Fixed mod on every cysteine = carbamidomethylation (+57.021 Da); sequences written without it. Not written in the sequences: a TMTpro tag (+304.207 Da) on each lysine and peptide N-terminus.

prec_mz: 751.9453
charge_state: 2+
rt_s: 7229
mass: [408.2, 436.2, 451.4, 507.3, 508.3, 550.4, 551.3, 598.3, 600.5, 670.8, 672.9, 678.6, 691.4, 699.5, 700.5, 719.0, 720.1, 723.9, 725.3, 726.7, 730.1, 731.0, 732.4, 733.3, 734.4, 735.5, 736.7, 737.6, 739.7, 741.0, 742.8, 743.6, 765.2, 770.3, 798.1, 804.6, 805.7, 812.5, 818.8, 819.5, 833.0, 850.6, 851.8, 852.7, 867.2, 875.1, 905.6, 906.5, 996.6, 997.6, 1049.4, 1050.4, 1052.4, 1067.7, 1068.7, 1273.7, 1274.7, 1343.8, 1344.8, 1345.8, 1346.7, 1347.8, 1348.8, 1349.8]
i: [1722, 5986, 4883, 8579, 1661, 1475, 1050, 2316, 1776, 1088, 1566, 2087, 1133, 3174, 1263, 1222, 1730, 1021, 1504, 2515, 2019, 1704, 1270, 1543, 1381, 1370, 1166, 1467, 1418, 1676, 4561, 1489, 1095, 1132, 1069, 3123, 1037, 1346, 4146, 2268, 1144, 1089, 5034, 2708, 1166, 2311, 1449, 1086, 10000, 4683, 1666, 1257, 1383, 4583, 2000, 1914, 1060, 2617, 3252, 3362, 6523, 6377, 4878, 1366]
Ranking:
- MAPSLTFK (confident, 98%)
Chemical formula: C57[13C]14H117N11[15N]4O17S
Monoisotopic mass: 1501.8824 Da
Precursor mass error: -4.2 ppm
Organism: Homo sapiens
Observed mass: 1501.876 Da
Order not shown by the fragments: P3-S4
Peak labels: b1 at 436.2; y1 at 451.4; b2 at 507.3; b2+i at 508.3; y2 at 598.3; b4 at 691.4; y3 at 699.5; y3+i at 700.5; p-18^2 at 742.8; b5 at 804.6; b5+i at 805.7; y4 at 812.5; b6 at 905.6; y6 at 996.6; y6+i at 997.6; y7 at 1067.7; y7+i at 1068.7

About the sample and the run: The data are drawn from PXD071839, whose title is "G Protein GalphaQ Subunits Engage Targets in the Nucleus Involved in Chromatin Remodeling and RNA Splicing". Sample organism: Homo sapiens. Proximity labeling screen to identify signaling partners of the G protein alpha subunit Galphaq in HEK293A cells using TurboID fused to wild-type or constitutively active (Q209L) Galphaq, with a plasma membrane-targeted TurboID-CaaX as a non-specific control, each in triplicate. Biotinylated proteins were captured by streptavidin and quantified by TMT10plex multiplexed LC-MS/MS. Conditions of this sample: strain: HEK293A; material: cells; extract: streptavidin pulldown of biotinylated proteins; multiplexed conditions: Galphaq(Q209L)-TurboID, Galphaq(wild type)-TurboID, TurboID-CaaX control. The digestion used trypsin. Peptides were fragmented with CID and the spectra were recorded on Orbitrap Fusion. Fragment tolerance: 0.5 m/z.